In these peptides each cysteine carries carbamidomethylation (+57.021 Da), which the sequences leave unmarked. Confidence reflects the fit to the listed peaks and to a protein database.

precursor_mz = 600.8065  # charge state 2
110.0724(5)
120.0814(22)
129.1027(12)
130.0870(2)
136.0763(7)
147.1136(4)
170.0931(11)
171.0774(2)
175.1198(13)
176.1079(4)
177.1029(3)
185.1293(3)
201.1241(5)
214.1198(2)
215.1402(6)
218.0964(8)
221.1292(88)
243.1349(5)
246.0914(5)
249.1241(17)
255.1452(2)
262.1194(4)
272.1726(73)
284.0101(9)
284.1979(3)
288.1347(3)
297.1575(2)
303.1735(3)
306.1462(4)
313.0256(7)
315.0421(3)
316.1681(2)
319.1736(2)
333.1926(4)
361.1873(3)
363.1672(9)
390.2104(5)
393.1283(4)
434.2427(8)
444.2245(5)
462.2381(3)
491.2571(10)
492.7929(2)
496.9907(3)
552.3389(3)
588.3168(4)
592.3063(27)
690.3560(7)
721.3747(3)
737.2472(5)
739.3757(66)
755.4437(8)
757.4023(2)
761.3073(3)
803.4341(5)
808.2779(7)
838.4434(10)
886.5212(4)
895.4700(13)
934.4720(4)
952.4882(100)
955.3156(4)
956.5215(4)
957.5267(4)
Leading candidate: TFGGVFTTAGSR (firm)
Theoretical neutral mass: 1199.5935 Da; Explained intensity: 61%; Cleavages seen: 9 of 11; Protein: Transcription factor Dp family member 3 (TFDP3, Q5H9I0); Protein positions: 336-347; Measured neutral mass: 1199.598 Da; Order not shown by the fragments: T1-F2, G10-S11
Assignments:
110.0724(5) <?>
120.0814(22) <imm(F)>
129.1027(12) <?>
130.0870(2) <?>
136.0763(7) <?>
147.1136(4) <?>
170.0931(11) <?>
171.0774(2) <?>
175.1198(13) <y1>
176.1079(4) <?>
177.1029(3) <?>
185.1293(3) <?>
201.1241(5) <?>
214.1198(2) <GGV internal>
215.1402(6) <?>
218.0964(8) <?>
221.1292(88) <a2>
243.1349(5) <?>
246.0914(5) <?>
249.1241(17) <b2>
255.1452(2) <?>
262.1194(4) <FGG internal>
272.1726(73) <?>
284.0101(9) <?>
284.1979(3) <?>
288.1347(3) <b3-H2O>
297.1575(2) <?>
303.1735(3) <?>
306.1462(4) <b3>
313.0256(7) <?>
315.0421(3) <?>
316.1681(2) <?>
319.1736(2) <y3>
333.1926(4) <?>
361.1873(3) <y7-H2O^2>
363.1672(9) <b4>
390.2104(5) <y4>
393.1283(4) <?>
434.2427(8) <a5>
444.2245(5) <b5-H2O>
462.2381(3) <b5>
491.2571(10) <y5>
492.7929(2) <?>
496.9907(3) <?>
552.3389(3) <?>
588.3168(4) <?>
592.3063(27) <y6>
690.3560(7) <?>
721.3747(3) <?>
737.2472(5) <?>
739.3757(66) <y7>
755.4437(8) <?>
757.4023(2) <?>
761.3073(3) <?>
803.4341(5) <?>
808.2779(7) <?>
838.4434(10) <y8>
886.5212(4) <?>
895.4700(13) <y9>
934.4720(4) <y10-H2O>
952.4882(100) <y10>
955.3156(4) <?>
956.5215(4) <?>
957.5267(4) <?>

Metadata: The sample originates from Homo sapiens. Fragmentation was carried out by HCD.